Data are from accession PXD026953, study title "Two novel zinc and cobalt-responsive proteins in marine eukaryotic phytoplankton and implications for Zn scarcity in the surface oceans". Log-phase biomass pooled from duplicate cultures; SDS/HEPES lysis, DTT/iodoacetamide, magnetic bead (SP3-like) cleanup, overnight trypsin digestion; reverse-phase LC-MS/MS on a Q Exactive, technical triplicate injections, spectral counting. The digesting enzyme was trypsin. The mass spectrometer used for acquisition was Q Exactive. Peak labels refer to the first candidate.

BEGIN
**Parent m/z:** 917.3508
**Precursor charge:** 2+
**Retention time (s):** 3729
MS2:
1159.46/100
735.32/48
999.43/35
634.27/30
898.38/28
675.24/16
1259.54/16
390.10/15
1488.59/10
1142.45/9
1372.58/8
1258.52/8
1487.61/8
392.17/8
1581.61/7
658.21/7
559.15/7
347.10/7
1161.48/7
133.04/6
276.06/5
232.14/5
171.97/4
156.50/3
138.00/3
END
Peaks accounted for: [(232.14, "y2"), (392.17, "y3"), (634.27, "y6"), (735.32, "y7"), (898.38, "y8"), (999.43, "y9"), (1159.46, "y10"), (1258.52, "y11"), (1372.58, "y12"), (1487.61, "y13"), (347.10, "b3"), (675.24, "b6"), (1142.45, "y10-NH3"), (559.15, "b5-NH3"), (658.21, "b6-NH3"), (276.06, "int(C(+57.02)D)"), (390.10, "int(C(+57.02)DN)"), (133.04, "imm(C(cam))")]
Call: GEC(+57.02)DNVC(+57.02)TYTGGQC(+57.02)GR
ID confidence: 0.99
Close rivals: none
Modifications: carbamidomethylation on C3, carbamidomethylation on C7 and carbamidomethylation on C14
Mass error: -0.3 ppm
Share of listed intensity explained: 87%
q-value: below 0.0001
Source protein: Probable serine protease inhibitor (THAPSDRAFT_23814, B8C789)
Position in protein: 185-200
Order not shown by the fragments: G1-C3, G11-Q13, G15-R16